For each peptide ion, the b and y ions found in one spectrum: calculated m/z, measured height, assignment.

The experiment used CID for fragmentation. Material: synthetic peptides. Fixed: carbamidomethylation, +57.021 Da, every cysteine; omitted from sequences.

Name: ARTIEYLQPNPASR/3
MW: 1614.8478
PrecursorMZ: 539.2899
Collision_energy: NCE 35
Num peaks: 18
215.6241 20 y4²⁺
321.1719 380 y6²⁺
367.6952 20 b6²⁺
385.2012 70 y7²⁺
424.2372 410 b7²⁺
430.2408 150 y4
442.2773 30 b4
488.2665 659 b8²⁺
523.2749 10 y9²⁺
571.3198 50 b5
593.8144 50 b10²⁺
641.3365 999 y6
642.3408 290 b11²⁺
721.3754 10 b13²⁺
734.3832 150 b6
769.3951 90 y7
847.4672 80 b7
975.5258 210 b8

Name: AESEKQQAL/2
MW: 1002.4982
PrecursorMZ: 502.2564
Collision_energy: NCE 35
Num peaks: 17
201.0870 310 b2
203.1390 220 y2
288.1190 50 b3
331.1976 50 y3
401.1905 110 b7²⁺
402.2165 300 y7²⁺
417.1616 110 b4
436.7090 999 b8²⁺
459.2562 70 y4
466.7378 50 y8²⁺
545.2566 40 b5
587.3511 180 y5
673.3151 80 b6
716.3937 80 y6
801.3737 430 b7
803.4258 779 y7
872.4108 140 b8

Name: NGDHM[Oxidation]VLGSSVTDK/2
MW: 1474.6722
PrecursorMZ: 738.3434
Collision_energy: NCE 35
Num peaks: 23
363.1874 300 y3
424.1575 150 b4
462.2558 100 y4
507.7191 100 b10²⁺
549.2878 150 y5
571.1929 150 b5
595.2977 999 y11²⁺
636.3199 150 y6
652.8112 250 y12²⁺
670.2614 350 b6
681.3219 200 y13²⁺
693.3414 799 y7
783.3454 300 b7
806.4254 599 y8
840.3669 100 b8
905.4938 549 y9
927.3989 100 b9
1014.4309 50 b10
1052.5293 350 y10
1113.4994 100 b11
1189.5881 50 y11
1214.5470 50 b12
1329.5740 250 b13

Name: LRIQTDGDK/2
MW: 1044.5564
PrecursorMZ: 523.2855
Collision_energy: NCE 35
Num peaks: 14
262.1397 30 y2
270.1924 40 b2
319.1612 549 y3
383.2765 30 b3
434.1881 30 y4
466.7434 20 y8²⁺
511.3351 120 b4
535.2358 60 y5
612.3828 50 b5
663.2944 20 y6
727.4097 999 b6
776.3785 110 y7
784.4312 80 b7
899.4581 430 b8

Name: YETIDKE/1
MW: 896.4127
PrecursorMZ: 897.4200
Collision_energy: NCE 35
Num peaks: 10
276.1554 90 y2
293.1132 190 b2
391.1823 300 y3
394.1609 350 b3
504.2664 130 y4
507.2449 100 b4
605.3141 999 y5
622.2719 719 b5
734.3567 50 y6
750.3668 460 b6

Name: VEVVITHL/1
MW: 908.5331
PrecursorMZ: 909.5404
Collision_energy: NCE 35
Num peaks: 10
269.1608 90 y2
328.1867 110 b3
370.2085 440 y3
427.2551 110 b4
483.2926 280 y4
540.3392 100 b5
582.3610 170 y5
641.3868 140 b6
681.4294 260 y6
778.4457 999 b7

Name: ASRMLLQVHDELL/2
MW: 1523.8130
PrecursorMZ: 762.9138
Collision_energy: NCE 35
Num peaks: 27
245.1860 20 y2
315.1775 10 b3
400.7260 20 b7²⁺
427.2243 10 y7²⁺
446.2180 20 b4
450.2602 10 b8²⁺
483.7664 20 y8²⁺
489.2555 30 y4
518.7897 80 b9²⁺
540.3084 20 y9²⁺
559.3021 50 b5
576.3032 250 b10²⁺
605.8287 20 y10²⁺
626.3144 180 y5
640.8244 549 b11²⁺
672.3862 100 b6
683.8792 210 y11²⁺
697.3665 999 b12²⁺
725.3828 100 y6
727.3952 70 y12²⁺
800.4447 130 b7
853.4414 40 y7
899.5131 260 b8
966.5255 30 y8
1036.5720 90 b9
1079.6095 20 y9
1151.5990 20 b10